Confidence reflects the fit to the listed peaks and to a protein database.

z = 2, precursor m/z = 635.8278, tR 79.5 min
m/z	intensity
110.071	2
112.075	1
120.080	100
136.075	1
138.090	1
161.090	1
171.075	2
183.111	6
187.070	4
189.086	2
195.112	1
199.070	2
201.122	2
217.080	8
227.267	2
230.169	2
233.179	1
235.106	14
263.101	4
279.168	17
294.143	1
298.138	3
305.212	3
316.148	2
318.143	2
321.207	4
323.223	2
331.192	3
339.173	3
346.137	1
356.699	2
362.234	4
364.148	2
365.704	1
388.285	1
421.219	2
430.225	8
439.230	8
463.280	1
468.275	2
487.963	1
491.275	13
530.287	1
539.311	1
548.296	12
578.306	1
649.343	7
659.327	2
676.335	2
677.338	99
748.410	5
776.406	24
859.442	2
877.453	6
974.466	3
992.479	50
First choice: (tmtpro)-GADSLEDFL [98%]
Chemical formula: C50[13C]7H88N10[15N]2O20
Theoretical neutral mass: 1269.6413 Da
Precursor error: -0.2 ppm
Cleavages seen: 5 of 8
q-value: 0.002
Precursor neutral mass: 1269.641 Da
Peptide ends: one end was not made by the enzyme
Peaks accounted for: y2 279.168; b1 362.234; b3 548.296; b5 748.410; b6 877.453; b7 992.479; b3-H2O 530.287; b6-H2O 859.442; b7-H2O 974.466; int SL-H2O 183.111; int AD 187.070; int SL 201.122; int DF-CO 235.106; int DF 263.101; int DSL-H2O 298.138; int DSL 316.148; immonium F 120.080; intact tag 305.212

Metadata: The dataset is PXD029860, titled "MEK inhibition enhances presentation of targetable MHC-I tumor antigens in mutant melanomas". organism=Homo sapiens. The study asks how MEK inhibition changes the repertoire of MHC-I-presented peptides in NRAS or BRAF mutant melanoma cell lines. Quantitative immunopeptidomics, with ubiquitination and protein expression profiling, compared MEK inhibitor-treated cells with controls to find upregulated tumor antigens that can then be targeted with pMHC-specific T cell engagers and antibody drug conjugates. Sample details: strain: SK-MEL-5; material: melanoma cells. Digested with trypsin. The mass spectrometer used was Orbitrap Exploris 480, with HCD as the fragmentation method.